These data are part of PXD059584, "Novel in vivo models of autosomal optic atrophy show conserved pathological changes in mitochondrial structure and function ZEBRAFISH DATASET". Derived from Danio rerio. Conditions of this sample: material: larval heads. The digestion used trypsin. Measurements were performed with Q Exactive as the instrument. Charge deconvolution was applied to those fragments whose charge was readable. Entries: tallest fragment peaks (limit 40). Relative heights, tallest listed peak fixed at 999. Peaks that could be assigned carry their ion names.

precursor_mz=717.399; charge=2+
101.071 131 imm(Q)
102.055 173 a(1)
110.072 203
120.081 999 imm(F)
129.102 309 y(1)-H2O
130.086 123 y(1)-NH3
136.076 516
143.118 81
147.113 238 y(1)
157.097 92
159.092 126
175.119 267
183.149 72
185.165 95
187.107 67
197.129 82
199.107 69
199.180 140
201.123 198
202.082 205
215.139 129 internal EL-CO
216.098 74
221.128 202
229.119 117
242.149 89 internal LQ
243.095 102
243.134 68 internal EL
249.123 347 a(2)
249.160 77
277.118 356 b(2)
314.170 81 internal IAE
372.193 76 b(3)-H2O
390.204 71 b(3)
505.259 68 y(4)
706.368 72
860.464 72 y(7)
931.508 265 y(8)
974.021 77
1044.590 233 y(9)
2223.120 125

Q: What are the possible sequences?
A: {"EFIIAELLQTEK": "near certain"}

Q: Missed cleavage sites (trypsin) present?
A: There are none.

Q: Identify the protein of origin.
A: non-specific serine/threonine protein kinase (kalrna, A0A8M6Z2L7), residues 1270 to 1281.

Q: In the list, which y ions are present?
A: y1, y4, y7, y8 and y9.

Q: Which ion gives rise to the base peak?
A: The peak at m/z 120.081 belongs to imm(F), i.e. the immonium ion of phenylalanine.